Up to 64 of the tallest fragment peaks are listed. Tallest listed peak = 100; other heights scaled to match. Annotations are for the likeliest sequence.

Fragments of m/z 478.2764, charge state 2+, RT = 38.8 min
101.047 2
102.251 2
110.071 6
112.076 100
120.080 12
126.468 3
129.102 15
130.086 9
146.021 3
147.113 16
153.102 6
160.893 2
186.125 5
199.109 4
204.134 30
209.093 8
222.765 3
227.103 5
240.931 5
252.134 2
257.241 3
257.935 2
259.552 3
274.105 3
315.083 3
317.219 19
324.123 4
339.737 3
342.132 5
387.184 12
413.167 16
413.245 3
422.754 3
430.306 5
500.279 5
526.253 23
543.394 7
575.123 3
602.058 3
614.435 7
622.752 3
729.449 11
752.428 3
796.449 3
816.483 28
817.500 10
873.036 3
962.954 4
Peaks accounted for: 147.113 [y_1 +K], 204.134 [y_2 +G], 317.219 [y_3 +L], 430.306 [y_4 +I], 543.394 [y_5 +L], 614.435 [y_6 +A], 729.449 [y_7 +D], 816.483 [y_8 +S], 227.103 [b_2 +[Acetyl]-PS], 342.132 [b_3 +D], 413.167 [b_4 +A], 526.253 [b_5 +L], 752.428 [b_7 +IL], 129.102 [y_1-H2O], 130.086 [y_1-NH3], 186.125 [y_2-H2O], 209.093 [b_2-H2O], 324.123 [b_3-H2O], 112.076 [a_1], 199.109 [a_2], 274.105 [internal SDA]
Ranked matches:
1. [Acetyl]-PSDALILGK, probability 0.99
Molecular formula: C43H74N10O14
Monoisotopic mass: 954.5386 Da
Precursor mass error: -0.4 ppm
Matched intensity: 74%
Bonds covered: 8 of 8
Protein: S-methyl-5'-thioadenosine phosphorylase (MTAP, Q13126)
Position in protein: 41-49
Observed mass: 954.538 Da
Residues the ladder does not order: none

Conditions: The sample analysed here came from Homo sapiens. The peptides result from digestion with trypsin. Precursor fragmentation: HCD.